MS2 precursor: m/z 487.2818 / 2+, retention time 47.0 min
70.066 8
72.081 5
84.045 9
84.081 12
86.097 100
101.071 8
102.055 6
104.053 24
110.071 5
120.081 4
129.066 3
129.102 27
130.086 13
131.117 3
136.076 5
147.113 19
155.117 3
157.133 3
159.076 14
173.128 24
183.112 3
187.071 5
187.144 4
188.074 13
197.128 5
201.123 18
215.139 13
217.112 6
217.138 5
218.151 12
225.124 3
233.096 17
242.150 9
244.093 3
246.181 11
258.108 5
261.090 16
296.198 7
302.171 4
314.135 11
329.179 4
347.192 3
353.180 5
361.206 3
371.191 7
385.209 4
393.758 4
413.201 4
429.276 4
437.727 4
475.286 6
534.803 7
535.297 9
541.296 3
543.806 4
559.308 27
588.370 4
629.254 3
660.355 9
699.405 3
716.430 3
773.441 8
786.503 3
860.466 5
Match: LSLTPTDVK
Posterior probability: 99%
Other possibilities: none found
PTMs: none
Backbone bonds with an ion: 7 of 8
Protein match: Ataxin-2-like protein (Atxn2l, Q7TQH0)
Organism: Mus musculus
Assignments: 147.113 y1+ | 246.181 y2+ | 361.206 y3+ | 559.308 y5+ | 660.355 y6+ | 773.441 y7+ | 860.466 y8+ | 201.123 b2+ | 129.102 y1-H2O+ | 130.086 y1-NH3+ | 541.296 y5-H2O+ | 183.112 b2-H2O+ | 296.198 b3-H2O+ | 173.128 a2+ | 187.144 int. LT-CO | 197.128 int. LT-H2O | 215.139 int. LT | 302.171 int. SLT | 314.135 int. PTD | 413.201 int. PTDV | 70.066 imm(P) | 72.081 imm(V) | 84.081 imm(K-NH3) | 86.097 imm(L/I)

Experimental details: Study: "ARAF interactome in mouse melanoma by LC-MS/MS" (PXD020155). The biological source of the sample is Mus musculus. Experimental condition: strain: NRAS-mutated mouse melanoma cells; material: cultured melanoma cells; medium: HAM F-12 with 10% fetal bovine serum; extract: anti-ARAF immunoprecipitation, on-bead tryptic digest. The peptides come from proteins digested with trypsin. Note that the data were acquired on Q Exactive HF-X with HCD fragmentation.